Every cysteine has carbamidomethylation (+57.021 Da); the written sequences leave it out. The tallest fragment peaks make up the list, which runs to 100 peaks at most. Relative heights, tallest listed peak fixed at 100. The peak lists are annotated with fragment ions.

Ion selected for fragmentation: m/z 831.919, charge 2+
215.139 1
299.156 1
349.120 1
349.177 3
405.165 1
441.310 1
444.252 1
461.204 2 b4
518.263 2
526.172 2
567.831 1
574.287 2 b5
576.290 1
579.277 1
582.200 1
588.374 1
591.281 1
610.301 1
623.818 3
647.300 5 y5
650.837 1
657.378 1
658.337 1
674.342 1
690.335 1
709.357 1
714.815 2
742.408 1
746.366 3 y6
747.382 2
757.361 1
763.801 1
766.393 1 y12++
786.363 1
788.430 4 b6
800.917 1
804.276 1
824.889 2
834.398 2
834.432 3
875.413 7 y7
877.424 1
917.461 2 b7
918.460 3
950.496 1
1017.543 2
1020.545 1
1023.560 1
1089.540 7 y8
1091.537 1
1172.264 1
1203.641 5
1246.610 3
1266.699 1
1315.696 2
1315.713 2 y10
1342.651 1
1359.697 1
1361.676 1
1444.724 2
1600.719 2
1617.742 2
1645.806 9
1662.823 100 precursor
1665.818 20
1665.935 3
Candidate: MSELLK(hib)EVQEENK
Est. probability: 40%

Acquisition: The sample was prepared from Mus musculus. Sample conditions: material: kidney. Proteolysis was carried out with trypsin. Spectra were acquired on timsTOF Pro. The peak lists were processed by MaxQuant, which moves fragments of known charge to their 1+ m/z.